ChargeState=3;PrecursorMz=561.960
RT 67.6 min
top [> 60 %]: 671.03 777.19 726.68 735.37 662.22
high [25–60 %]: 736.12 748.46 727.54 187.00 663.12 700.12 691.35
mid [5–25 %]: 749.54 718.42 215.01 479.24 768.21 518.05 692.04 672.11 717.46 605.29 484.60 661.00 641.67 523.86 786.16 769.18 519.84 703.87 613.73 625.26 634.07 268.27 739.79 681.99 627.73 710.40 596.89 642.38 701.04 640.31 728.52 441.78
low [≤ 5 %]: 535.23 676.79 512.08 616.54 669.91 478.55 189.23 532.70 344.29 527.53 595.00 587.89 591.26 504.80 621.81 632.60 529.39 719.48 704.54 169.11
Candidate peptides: {"DVEPFRKHC[Carbamidomethyl]LVNGL": "99%"}
Modified residues: carbamidomethylation on C9; Calculated mass: 1682.8563 Da; Share of listed intensity explained: 39%; Backbone bonds with an ion: 7 of 13; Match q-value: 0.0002; From protein: 3-isopropylmalate dehydratase (leu2, O14289); Residues: 694-707
Labelled peaks:
189.23 → y2
671.03 → y11^2+
735.37 → y12^2+
523.86 → y13^3+
215.01 → b2
344.29 → b3
641.67 → b10^2+
691.35 → b11^2+
748.46 → b12^2+
777.19 → b13^2+
187.00 → a2

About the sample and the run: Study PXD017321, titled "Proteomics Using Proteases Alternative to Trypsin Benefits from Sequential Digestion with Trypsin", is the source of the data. The origin of the sample is Schizosaccharomyces pombe OY26. Recorded for this sample: strain: oy26; material: whole cell lysate; extract: in-gel digest with AspN. Proteins were cut into peptides with Asp-N. MS instrument: LTQ Orbitrap Elite | fragmentation: CID. Low-resolution MS/MS; allow 0.5 m/z on fragment masses.